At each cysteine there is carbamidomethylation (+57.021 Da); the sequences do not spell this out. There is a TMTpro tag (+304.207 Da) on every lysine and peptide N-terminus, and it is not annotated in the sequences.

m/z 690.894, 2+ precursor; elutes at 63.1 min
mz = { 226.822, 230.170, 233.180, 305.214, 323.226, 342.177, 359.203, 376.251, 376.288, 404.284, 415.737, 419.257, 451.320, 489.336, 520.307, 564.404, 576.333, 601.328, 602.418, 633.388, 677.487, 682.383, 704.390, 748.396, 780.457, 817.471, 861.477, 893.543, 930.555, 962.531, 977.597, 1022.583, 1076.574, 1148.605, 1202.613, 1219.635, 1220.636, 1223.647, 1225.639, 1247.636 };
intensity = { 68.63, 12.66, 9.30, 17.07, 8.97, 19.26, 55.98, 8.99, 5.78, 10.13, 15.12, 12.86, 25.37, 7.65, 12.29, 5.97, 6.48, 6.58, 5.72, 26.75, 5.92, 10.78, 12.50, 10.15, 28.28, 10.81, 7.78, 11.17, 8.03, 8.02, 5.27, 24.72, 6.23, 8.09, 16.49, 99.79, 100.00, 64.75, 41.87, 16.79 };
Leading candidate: NTIFLEPSR
Posterior probability: 99%
Other candidates: n/a
PTMs: only the fixed ones
Molecular formula: C56[13C]7H102N14[15N]2O18
Monoisotopic mass: 1379.7734 Da
Explained intensity: 30%
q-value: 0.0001
Neutral mass: 1379.773 Da
Order taken from the database: P7-R9
Annotation: 305.214 intact tag, 342.177 y3-17, 359.203 y3, 419.257 b1, 520.307 b2, 601.328 y5, 633.388 b3, 682.383 parent-17^2+, 748.396 y6, 780.457 b4, 861.477 y7, 893.543 b5, 962.531 y8, 1022.583 b6
Apparently also in the isolation window: VNADLIK [z=2] - 451.320 y1, 564.404 y2, 677.487 y3, 704.390 b4, 817.471 b5, 930.555 b6, 977.597 y6

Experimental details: Peptides were generated by digestion with trypsin. Acquisition instrument: Orbitrap Fusion Lumos.